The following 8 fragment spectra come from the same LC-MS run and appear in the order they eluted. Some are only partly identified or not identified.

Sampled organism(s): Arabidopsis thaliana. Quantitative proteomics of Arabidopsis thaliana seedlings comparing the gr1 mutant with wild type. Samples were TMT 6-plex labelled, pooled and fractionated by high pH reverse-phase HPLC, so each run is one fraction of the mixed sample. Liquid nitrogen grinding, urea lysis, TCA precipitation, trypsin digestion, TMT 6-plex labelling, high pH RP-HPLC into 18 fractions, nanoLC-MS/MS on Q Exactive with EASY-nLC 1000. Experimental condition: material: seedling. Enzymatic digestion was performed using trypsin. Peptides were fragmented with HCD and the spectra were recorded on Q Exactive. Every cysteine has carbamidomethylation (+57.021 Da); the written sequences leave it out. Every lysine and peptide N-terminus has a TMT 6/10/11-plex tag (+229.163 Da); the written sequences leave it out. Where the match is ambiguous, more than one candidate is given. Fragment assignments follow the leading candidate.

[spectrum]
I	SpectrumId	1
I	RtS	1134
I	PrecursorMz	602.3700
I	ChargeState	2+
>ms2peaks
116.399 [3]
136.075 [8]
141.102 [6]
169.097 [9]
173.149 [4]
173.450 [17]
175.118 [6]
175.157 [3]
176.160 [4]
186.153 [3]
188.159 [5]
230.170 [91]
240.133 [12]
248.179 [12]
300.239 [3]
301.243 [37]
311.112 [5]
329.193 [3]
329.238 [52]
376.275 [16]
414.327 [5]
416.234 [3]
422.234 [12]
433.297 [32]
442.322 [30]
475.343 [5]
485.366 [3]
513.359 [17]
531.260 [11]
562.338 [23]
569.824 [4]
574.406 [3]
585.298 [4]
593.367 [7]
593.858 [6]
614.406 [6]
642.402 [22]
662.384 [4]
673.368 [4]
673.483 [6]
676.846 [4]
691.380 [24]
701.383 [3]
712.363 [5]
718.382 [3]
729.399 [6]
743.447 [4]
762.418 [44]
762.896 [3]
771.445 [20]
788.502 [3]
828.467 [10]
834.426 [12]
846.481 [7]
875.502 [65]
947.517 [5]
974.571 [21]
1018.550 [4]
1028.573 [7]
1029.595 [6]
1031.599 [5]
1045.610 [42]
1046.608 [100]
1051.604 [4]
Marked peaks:
intact tag	230.17
a1+	301.24
b1+	329.24
y1+	376.28
a2+	414.33
y2+	433.30
b2+	442.32
a3+	485.37
b3+	513.36
y3+	562.34
precursor-H2O++	593.37
precursor-NH3++	593.86
a4+	614.41
b4+	642.40
y4-H2O+	673.37
y4+	691.38
a5+	743.45
y5+	762.42
b5+	771.45
b6+	828.47
y6+	875.50
Possible peptides: {"VLAEEGK": "probable, 95%"}
Cleavages seen: 6 of 6
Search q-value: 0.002

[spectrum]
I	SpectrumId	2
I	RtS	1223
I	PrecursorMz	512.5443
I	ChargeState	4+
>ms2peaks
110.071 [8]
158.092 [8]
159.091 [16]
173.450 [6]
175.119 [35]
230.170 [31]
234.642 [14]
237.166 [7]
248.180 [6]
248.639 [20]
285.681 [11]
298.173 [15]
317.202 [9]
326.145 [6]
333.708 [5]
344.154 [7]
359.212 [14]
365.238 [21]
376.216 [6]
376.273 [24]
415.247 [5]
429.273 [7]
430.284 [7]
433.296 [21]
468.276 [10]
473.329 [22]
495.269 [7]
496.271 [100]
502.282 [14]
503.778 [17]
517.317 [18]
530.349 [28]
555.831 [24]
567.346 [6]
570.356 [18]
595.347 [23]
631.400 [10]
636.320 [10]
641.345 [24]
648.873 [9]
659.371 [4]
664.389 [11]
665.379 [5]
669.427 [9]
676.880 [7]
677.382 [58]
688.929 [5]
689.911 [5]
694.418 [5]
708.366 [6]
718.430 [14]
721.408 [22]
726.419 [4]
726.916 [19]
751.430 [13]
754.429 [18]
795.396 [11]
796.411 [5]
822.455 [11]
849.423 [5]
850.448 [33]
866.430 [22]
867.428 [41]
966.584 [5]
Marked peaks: nothing assigned
Possible peptides: unknown

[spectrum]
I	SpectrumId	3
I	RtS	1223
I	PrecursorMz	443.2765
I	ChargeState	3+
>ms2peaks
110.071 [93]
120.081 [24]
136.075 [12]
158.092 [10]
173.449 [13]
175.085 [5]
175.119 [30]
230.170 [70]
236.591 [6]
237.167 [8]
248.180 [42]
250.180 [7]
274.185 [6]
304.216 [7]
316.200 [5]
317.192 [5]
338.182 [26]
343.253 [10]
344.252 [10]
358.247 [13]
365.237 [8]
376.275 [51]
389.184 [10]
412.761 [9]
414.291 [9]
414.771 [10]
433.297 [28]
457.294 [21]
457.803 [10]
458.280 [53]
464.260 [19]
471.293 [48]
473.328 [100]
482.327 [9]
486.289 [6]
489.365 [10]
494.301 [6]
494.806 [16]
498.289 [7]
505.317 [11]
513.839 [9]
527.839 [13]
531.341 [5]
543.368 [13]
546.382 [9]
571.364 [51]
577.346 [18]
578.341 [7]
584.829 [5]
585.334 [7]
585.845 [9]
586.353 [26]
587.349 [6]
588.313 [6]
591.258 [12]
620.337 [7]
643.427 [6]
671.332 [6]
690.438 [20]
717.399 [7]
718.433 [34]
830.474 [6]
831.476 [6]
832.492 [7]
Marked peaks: nothing assigned
Possible peptides: unassigned

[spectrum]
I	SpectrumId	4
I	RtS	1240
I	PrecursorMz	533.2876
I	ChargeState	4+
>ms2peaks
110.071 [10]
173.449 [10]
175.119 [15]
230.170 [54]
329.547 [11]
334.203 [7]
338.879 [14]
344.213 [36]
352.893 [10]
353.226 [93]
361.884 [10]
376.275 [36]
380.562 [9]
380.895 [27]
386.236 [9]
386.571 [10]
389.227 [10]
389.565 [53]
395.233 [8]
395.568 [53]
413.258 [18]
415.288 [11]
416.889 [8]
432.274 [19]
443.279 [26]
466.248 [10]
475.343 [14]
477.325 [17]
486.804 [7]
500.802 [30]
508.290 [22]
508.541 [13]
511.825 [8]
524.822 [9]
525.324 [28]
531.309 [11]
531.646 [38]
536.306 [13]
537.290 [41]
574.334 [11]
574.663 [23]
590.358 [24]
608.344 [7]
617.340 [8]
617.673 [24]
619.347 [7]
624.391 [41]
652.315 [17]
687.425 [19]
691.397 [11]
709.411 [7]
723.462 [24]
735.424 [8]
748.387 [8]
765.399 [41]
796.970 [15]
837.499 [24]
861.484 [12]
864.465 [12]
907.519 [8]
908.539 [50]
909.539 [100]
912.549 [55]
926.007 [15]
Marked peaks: nothing assigned
Possible peptides: none found

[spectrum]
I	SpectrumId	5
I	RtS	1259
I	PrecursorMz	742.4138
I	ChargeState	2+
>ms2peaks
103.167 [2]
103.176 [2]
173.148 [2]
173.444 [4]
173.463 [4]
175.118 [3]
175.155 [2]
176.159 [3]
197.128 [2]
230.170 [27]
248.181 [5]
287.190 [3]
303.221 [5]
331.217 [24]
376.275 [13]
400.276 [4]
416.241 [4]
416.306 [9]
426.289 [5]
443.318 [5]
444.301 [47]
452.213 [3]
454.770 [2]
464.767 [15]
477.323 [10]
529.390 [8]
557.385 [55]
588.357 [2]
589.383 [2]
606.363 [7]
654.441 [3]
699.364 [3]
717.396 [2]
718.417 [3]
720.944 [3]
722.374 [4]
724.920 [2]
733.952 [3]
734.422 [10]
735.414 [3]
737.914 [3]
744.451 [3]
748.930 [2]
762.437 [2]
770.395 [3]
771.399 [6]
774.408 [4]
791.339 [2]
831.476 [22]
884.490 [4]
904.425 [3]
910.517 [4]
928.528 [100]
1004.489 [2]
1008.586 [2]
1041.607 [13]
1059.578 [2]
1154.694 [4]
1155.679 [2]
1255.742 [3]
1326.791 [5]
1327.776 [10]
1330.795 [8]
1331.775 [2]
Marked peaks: nothing assigned
Possible peptides: unidentified

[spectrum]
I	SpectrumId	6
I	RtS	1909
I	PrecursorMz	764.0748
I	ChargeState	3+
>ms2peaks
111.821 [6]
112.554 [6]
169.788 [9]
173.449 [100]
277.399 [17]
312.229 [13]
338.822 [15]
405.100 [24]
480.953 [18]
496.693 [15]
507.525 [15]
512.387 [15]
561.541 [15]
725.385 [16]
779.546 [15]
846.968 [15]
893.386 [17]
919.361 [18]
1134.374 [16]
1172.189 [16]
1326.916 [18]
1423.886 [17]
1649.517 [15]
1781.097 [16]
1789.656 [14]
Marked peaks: nothing assigned
Possible peptides: no reliable match

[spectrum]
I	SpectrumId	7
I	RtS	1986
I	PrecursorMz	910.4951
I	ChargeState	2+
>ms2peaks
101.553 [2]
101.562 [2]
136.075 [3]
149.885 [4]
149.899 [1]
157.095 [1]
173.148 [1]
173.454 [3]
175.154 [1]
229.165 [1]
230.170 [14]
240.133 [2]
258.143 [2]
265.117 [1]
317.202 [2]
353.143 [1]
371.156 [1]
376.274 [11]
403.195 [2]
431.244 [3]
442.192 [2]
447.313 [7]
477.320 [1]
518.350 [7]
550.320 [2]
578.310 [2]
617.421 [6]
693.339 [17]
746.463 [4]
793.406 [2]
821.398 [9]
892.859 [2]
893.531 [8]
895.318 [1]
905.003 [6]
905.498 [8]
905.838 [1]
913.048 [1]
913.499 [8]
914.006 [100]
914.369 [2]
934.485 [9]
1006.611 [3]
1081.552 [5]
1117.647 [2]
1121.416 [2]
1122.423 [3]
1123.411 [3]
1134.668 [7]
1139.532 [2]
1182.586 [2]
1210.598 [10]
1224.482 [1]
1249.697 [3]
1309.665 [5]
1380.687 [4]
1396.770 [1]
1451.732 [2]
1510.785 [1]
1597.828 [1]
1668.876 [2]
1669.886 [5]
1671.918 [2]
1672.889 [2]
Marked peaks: nothing assigned
Possible peptides: none found

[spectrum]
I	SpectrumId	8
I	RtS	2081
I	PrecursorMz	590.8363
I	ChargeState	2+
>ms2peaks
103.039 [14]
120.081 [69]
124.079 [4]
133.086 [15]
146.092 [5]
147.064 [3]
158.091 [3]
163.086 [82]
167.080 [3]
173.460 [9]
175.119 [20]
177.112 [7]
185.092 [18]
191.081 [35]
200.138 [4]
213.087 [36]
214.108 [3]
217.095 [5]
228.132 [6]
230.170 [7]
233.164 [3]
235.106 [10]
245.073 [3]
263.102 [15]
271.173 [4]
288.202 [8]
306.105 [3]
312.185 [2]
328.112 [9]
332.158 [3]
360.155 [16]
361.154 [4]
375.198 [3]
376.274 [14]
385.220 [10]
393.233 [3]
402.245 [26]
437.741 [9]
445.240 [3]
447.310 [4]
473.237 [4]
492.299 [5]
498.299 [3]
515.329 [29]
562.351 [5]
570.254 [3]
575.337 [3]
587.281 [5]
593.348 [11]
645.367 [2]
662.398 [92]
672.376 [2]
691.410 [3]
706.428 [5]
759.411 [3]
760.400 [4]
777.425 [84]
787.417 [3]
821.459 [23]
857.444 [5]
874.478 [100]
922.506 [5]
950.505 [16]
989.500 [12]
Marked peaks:
intact tag	230.17
b1+	393.23
b2+	492.30
b3-H2O+	575.34
b3+	593.35
b4+	706.43
b5+	821.46
a6+	922.51
b6+	950.51
Possible peptides: {"YVTIDEVL": "favoured, 65%", "something else": "outside chance, 35%"}